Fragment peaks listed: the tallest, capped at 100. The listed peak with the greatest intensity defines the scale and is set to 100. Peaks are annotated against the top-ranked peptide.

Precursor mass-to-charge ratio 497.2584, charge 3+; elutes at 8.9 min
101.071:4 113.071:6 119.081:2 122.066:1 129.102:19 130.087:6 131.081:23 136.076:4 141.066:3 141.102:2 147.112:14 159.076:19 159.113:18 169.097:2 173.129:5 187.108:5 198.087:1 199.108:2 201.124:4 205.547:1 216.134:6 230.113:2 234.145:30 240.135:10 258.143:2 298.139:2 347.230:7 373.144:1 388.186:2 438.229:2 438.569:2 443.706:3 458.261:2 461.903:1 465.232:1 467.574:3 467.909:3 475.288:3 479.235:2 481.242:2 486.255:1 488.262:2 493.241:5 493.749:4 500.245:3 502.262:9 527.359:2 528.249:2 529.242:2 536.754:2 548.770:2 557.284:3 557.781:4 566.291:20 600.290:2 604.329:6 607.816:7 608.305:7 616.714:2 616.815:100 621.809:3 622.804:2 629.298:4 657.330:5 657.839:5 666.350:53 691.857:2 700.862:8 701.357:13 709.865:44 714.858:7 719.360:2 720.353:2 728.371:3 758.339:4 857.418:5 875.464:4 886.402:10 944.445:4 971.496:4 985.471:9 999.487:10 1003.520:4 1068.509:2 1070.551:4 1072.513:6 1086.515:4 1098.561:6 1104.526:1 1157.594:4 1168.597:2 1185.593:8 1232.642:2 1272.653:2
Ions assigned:
- imm. Q, 101.071
- y1-H2O, 129.102
- y1-NH3, 130.087
- a2, 131.081
- b2-H2O, 141.066
- y1, 147.112
- b2, 159.076
- int SV-CO, 159.113
- int SV-H2O, 169.097
- int VT-CO, 173.129
- int SV, 187.108
- int VT, 201.124
- y2-H2O, 216.134
- int TQ, 230.113
- y2, 234.145
- b3-H2O, 240.135
- b3, 258.143
- y3, 347.230
- y7++, 438.229
- y4-NH3, 458.261
- y4, 475.288
- y8-NH3++, 493.749
- y8++, 502.262
- int QQRD, 528.249
- y9-H2O++, 557.284
- y9-NH3++, 557.781
- y9++, 566.291
- y5, 604.329
- y10-H2O++, 607.816
- y10-NH3++, 608.305
- y10++, 616.815
- y11-NH3++, 657.839
- y11++, 666.350
- y12-H2O++, 700.862
- y12-H2O++ 13C, 701.357
- y12++, 709.865
- y6, 719.360
- y7, 875.464
- y8, 1003.520
Leading candidate: ASVTQQRDEQLSK - near certain
Precursor mass error: +0.1 ppm | Bonds covered: 12 of 12 | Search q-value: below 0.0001

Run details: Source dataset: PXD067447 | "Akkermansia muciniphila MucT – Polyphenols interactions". Sample from Akkermansia muciniphila ATCC BAA-835. Recorded for this sample: strain: MucT (ATCC BAA-835); material: cells; medium: basal medium; treatment: vehicle control; time: 21 h. Digestion enzyme: trypsin. Fragmentation was carried out by HCD, with Orbitrap Exploris 480 as the instrument.